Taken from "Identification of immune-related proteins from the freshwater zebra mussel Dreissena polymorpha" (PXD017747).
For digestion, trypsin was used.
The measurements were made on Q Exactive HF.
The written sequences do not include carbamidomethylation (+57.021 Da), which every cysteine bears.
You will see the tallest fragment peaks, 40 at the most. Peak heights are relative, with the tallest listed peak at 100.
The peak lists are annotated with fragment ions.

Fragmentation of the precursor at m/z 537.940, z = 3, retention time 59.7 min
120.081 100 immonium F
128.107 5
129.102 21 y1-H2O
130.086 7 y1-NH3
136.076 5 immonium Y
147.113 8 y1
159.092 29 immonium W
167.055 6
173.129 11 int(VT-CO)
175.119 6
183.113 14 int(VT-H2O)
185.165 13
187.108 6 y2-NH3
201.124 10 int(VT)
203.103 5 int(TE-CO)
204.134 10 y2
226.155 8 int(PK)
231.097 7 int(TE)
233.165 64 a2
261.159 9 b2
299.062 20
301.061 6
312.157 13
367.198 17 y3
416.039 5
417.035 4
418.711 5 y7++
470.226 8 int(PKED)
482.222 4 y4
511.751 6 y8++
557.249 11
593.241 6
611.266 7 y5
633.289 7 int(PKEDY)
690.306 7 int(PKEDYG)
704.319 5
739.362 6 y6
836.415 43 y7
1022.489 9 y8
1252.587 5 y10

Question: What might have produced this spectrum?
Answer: FIVTEWPKEDYGK, 0.99